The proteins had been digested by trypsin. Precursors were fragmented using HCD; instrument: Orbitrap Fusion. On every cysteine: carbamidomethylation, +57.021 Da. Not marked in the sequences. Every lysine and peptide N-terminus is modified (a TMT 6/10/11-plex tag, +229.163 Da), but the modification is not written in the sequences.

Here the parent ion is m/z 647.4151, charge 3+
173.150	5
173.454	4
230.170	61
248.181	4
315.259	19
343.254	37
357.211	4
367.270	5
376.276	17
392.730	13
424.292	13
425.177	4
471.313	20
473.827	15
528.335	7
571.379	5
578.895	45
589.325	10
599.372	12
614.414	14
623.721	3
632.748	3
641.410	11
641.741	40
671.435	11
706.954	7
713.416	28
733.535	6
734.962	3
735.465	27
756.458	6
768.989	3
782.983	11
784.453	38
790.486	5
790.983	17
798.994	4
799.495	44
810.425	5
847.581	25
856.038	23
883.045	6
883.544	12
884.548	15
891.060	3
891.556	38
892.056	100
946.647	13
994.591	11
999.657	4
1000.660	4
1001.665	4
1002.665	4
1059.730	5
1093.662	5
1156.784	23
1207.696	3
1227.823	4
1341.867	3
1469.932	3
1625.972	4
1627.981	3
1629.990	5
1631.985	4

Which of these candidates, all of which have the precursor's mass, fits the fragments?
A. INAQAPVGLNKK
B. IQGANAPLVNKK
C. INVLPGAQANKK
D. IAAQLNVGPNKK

Answer: B (IQGANAPLVNKK). Ion types: b and y; matched: 12 for A, 28 for B, 10 for C and 11 for D.

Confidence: high
Marked peaks: 230.170 is cleaved tag, 578.895 is y6^2, 799.495 is y11^2, 641.741 is precursor-17^3, 784.453 is b6, 343.254 is b1, 713.416 is b5, 735.465 is y10^2, 847.581 is y3, 1156.784 is y6, 471.313 is b2, 315.259 is a1, 376.276 is y1, 790.983 is y11-17^2, 473.827 is y4^2, 614.414 is y7^2, 946.647 is y4, 424.292 is y3^2, 599.372 is b4, 782.983 is b11^2, 671.435 is y8^2, 641.410 is precursor-18^3, 994.591 is b8, 706.954 is y9^2, 528.335 is b3, 733.535 is y2, 756.458 is a6, 1093.662 is b9, 367.270 is y2^2, 1059.730 is y5, 571.379 is a4, 1227.823 is y7, 1341.867 is y8, 1469.932 is y10, 1207.696 is b10